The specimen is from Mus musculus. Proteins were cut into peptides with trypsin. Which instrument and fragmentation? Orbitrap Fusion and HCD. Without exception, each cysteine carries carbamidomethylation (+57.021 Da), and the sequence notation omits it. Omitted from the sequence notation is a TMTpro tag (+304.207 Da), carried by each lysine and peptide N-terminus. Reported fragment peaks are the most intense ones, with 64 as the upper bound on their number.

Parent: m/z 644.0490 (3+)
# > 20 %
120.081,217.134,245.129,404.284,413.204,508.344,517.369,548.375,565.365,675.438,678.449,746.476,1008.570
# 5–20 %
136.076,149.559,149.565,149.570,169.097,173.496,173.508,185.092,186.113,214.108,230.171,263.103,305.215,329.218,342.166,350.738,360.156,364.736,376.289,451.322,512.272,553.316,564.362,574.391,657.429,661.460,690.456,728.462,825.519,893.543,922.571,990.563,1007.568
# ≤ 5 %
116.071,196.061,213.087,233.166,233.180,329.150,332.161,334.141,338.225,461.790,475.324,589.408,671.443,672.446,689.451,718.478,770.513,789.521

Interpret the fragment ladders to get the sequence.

The 3+ precursor at m/z 644.0490 corresponds to a neutral mass of 1929.125 Da.

Start at 19.018 (water plus a proton) and follow the y series from the C-terminus:
y1 451.322: +432.304 = K(+304.21)
y2 508.344: +57.022 = G
y3 565.365: +57.021 = G
y4 678.449: +113.084 = L/I
y5 825.519: +147.070 = F
y6 922.571: +97.052 = P
From the last y ion to the whole peptide (MH+): 1007.56 = a gap, not read here

b ions read from the N-terminal end; the starting point is a proton (1.007):
b1 404.284: +403.277 = V with the terminal +304.21
b2 517.369: +113.085 = L/I
b3 574.391: +57.022 = G
b4 675.438: +101.047 = T
b5 746.476: +71.038 = A
b6 893.543: +147.067 = F
b7 1008.570: +115.027 = D

Calculated mass 1929.122 Da; matched peptide VLGTAFDPFLGGK. The steps do not tell L from I, so the letters chosen there are not shown by the ladders.

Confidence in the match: 99%
Labelled peaks: F immonium (120.08), internal DP-CO (185.09), internal DP (213.09), internal PF-CO (217.13), internal PF (245.13), internal FD (263.10), cleaved tag (305.22), internal AFD (334.14), internal FDP (360.16), a1 (376.29), b1 (404.28), y1 (451.32), y6++ (461.79), y2 (508.34), b2 (517.37), y3 (565.37), b3 (574.39), b4-H2O (657.43), b4 (675.44), y4 (678.45), a5 (718.48), b5-H2O (728.46), b5 (746.48), y5 (825.52), b6 (893.54), y6 (922.57), b7-H2O (990.56), b7 (1008.57)